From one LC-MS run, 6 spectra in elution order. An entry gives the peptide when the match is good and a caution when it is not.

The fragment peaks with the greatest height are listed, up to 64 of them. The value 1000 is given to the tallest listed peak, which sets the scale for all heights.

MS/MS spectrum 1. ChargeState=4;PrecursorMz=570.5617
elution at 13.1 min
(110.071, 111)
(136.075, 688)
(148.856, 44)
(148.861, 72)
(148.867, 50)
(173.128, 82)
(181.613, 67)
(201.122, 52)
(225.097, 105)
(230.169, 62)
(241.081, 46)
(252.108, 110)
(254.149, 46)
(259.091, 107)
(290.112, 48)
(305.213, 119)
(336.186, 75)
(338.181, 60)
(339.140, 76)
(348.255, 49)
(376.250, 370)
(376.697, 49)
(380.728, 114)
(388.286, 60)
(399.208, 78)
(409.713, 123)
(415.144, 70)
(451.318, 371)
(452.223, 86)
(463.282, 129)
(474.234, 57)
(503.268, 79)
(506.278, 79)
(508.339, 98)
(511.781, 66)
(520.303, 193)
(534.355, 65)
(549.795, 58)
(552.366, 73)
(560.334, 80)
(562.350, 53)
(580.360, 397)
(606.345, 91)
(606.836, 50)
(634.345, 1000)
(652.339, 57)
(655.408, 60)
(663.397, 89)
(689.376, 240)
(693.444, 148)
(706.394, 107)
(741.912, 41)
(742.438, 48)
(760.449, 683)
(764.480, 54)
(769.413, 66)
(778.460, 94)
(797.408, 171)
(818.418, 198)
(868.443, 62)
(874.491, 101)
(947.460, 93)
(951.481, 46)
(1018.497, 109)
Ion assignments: y1+ +K[TMTpro] = 451.318, y2+ +T[Dehydrated] = 534.355, y3+ +E = 663.397, y4+ +P = 760.449, y4++ = 380.728, y5+ +N = 874.491, y6++ +H = 506.278, y7++ +S = 549.795, y10++ +TVI = 706.394, y11++ +A = 741.912, b1+ +[TMTpro]-A = 376.250, b2+ +S = 463.282, b3+ +G = 520.303, b4+ +N = 634.345, b5+ +Y = 797.408, b6+ +A = 868.443, y4-H2O+ = 742.438, b7-H2O+ = 951.481, a1+ = 348.255, a5+ = 769.413, internal-TV-CO = 173.128, internal-TV = 201.122, internal-SH = 225.097, internal-HN = 252.108, internal-ISH = 338.181, internal-SHN = 339.140, internal-ISHN = 452.223, immonium H = 110.071, immonium Y = 136.075, tag ion = 305.213
Best candidate: [TMTpro]-ASGNYATVISHNPET[Dehydrated]K[TMTpro] (50%) / [TMTpro]-ASGNYATVISHNPE[Dehydrated]TK[TMTpro] (35%)
Same sequence; the site is what is uncertain.
Protein's organism: Homo sapiens

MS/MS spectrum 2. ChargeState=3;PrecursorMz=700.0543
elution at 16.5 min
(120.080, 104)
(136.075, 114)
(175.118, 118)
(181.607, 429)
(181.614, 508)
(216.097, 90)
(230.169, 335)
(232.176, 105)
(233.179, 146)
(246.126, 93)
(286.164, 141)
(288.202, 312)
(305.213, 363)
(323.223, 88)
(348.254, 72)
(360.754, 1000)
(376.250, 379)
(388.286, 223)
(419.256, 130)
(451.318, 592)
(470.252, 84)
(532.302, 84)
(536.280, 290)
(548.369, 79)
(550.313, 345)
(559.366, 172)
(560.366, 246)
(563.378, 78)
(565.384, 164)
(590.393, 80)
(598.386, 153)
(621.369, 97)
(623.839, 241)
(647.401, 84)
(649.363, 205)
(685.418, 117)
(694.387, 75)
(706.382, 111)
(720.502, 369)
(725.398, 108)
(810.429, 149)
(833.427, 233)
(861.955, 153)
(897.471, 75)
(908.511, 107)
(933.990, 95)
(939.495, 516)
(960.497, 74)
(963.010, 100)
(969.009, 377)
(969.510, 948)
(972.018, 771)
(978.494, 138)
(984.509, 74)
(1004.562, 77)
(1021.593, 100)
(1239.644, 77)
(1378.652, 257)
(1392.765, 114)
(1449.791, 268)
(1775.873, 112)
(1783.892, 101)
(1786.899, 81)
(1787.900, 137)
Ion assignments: y1+ +K[TMTpro] = 451.318, y3+ +IR = 720.502, y3++ = 360.754, y6+ +GED = 1021.593, y10+ = 1392.765, y11+ +G = 1449.791, y11++ = 725.398, y13++ +C[Carbamidomethyl]I = 861.955, b1+ +[TMTpro]-A = 376.250, b2+ +C[Carbamidomethyl] = 536.280, b3+ +I = 649.363, b4+ +G = 706.382, b7+ +GTN = 978.494, b11+ = 1378.652, y2-NH3+ = 590.393, y6-NH3+ = 1004.562, a1+ = 348.254, a3+ = 621.369, internal-GGT = 216.097, tag ion = 305.213
Best candidate: [TMTpro]-AC[Carbamidomethyl]IGGTNVGEDIRK[TMTpro] (99%)
Cleavages seen: 8 of 13
Protein's organism: Homo sapiens
Specificity: one end was not made by the enzyme

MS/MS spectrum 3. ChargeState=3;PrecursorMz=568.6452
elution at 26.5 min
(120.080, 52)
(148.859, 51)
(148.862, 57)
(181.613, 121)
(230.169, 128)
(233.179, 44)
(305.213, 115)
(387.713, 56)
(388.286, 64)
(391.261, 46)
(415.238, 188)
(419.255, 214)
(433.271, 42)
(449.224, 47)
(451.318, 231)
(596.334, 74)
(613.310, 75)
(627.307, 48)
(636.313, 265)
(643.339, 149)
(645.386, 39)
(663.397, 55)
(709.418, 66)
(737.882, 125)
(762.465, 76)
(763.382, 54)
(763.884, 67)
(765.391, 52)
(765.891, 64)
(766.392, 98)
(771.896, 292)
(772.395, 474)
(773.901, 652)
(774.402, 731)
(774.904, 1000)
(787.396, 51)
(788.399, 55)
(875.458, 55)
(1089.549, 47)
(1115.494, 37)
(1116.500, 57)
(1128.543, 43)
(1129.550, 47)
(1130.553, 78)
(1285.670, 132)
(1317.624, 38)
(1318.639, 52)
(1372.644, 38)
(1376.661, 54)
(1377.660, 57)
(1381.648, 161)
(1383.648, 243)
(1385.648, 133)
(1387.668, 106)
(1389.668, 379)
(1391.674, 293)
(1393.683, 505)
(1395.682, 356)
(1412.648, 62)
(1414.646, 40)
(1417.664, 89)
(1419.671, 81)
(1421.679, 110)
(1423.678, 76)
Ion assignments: none
Best candidate: unidentified

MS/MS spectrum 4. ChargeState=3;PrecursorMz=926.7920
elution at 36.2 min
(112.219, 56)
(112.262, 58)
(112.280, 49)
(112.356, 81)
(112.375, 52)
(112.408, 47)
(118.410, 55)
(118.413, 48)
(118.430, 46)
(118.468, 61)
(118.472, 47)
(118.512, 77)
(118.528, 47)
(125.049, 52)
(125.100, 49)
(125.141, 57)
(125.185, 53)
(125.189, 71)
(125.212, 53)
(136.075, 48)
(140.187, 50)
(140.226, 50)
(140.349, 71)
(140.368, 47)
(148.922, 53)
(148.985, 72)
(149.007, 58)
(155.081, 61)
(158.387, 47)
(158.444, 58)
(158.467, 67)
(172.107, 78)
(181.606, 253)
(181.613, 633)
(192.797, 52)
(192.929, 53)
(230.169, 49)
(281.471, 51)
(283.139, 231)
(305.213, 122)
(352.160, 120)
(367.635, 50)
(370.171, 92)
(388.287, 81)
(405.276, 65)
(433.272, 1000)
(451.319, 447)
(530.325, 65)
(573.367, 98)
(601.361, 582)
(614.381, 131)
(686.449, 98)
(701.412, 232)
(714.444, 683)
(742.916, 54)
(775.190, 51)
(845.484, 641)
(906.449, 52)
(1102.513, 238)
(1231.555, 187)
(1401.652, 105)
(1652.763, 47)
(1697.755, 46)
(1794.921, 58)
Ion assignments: y1+ +K[TMTpro] = 451.319, y2+ +Y = 614.381, y3+ +S = 701.412, y7+ = 1102.513, y8+ +E = 1231.555, y10+ +GL = 1401.652, b1+ +[TMTpro]-Q = 433.272, b2+ +P = 530.325, b3+ +A = 601.361, b4+ +I = 714.444, b5+ +M = 845.484, a1+ = 405.276, a3+ = 573.367, a4+ = 686.449, internal-PG = 155.081, internal-PGQ = 283.139, internal-PGQS = 370.171, immonium Y = 136.075, tag ion = 305.213
Best candidate: [TMTpro]-QPAIMPGQSYGLEDGS[Dehydrated]C[Carbamidomethyl]SYK[TMTpro] (50%) / [TMTpro]-QPAIMPGQSYGLED[Dehydrated]GSC[Carbamidomethyl]SYK[TMTpro] (40%)
Same sequence; the site is what is uncertain.
Protein's organism: Homo sapiens

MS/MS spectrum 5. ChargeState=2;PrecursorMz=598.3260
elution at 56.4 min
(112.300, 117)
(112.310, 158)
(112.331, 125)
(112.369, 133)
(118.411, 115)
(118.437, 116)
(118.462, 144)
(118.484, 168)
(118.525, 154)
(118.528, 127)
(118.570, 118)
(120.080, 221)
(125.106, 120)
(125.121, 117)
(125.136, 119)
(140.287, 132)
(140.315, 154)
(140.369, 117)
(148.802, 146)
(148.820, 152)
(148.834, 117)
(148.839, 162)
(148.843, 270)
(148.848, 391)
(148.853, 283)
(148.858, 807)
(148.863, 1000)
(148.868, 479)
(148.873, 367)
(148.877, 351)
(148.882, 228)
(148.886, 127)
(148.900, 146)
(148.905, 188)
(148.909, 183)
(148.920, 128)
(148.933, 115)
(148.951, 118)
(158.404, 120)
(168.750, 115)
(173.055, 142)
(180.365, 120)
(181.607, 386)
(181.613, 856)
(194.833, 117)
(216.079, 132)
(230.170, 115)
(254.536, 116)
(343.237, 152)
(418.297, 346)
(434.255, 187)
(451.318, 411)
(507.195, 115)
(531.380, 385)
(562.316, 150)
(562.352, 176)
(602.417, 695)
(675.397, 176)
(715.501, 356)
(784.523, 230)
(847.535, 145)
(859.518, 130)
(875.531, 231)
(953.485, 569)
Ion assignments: b1+ +[TMTpro]-I = 418.297, b2+ +L = 531.380, b3+ +A = 602.417, b4+ +L = 715.501, b5+ +C[Carbamidomethyl] = 875.531, y2-NH3+ = 173.055, a5+ = 847.535
Best candidate: [TMTpro]-ILALC[Carbamidomethyl]MGN (60%)

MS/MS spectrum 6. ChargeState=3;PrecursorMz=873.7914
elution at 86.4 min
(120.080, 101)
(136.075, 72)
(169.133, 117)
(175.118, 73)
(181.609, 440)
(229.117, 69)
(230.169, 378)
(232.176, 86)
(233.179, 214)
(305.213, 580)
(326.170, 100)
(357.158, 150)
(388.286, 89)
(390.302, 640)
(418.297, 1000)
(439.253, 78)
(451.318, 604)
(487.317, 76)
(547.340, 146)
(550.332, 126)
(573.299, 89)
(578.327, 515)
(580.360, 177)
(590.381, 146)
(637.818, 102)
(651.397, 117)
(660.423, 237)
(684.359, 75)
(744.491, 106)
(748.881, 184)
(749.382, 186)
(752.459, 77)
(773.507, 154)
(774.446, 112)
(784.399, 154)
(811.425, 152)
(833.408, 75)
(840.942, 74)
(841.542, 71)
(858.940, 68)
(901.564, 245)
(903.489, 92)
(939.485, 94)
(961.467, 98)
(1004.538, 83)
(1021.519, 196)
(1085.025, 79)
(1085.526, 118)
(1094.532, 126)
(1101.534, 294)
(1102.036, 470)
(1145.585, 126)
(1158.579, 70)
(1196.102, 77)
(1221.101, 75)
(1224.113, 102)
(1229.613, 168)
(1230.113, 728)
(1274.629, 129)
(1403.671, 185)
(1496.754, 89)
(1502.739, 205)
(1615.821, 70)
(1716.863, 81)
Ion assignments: y1+ +K[TMTpro] = 451.318, y2+ +E = 580.360, y3+ +A = 651.397, y4+ +C[Carbamidomethyl] = 811.425, y5+ +Q = 939.485, y8+ +E[Cation:Na]AI = 1274.629, y8++ = 637.818, y9+ +E = 1403.671, y10+ +V = 1502.739, y11+ +L = 1615.821, y12+ +T = 1716.863, y12++ = 858.940, y15++ +PVE = 1021.519, y16++ +C[Carbamidomethyl] = 1101.534, b1+ +[TMTpro]-I = 418.297, b2+ +C[Carbamidomethyl] = 578.327, b4+ +PV = 774.446, b5+ +E = 903.489, b6+ +T = 1004.538, b10+ = 1496.754, a1+ = 390.302, a2+ = 550.332, internal-VE = 229.117, internal-PVE = 326.170, internal-C[Carbamidomethyl]PV = 357.158, tag ion = 305.213, y16++ isotope = 1102.036
Best candidate: [TMTpro]-IC[Carbamidomethyl]PVETLVEEAIQC[Carbamidomethyl]AEK[TMTpro] with a sodium ion in place of a proton (+21.982 Da) (unlocalised) (90%)
Protein's organism: Homo sapiens

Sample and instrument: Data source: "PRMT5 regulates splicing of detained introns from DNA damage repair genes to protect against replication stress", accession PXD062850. The sample was taken from Homo sapiens. Sample conditions: material: Merkel cell carcinoma cells. Proteolysis was carried out with trypsin. Note that the data were acquired on Orbitrap Eclipse with HCD fragmentation.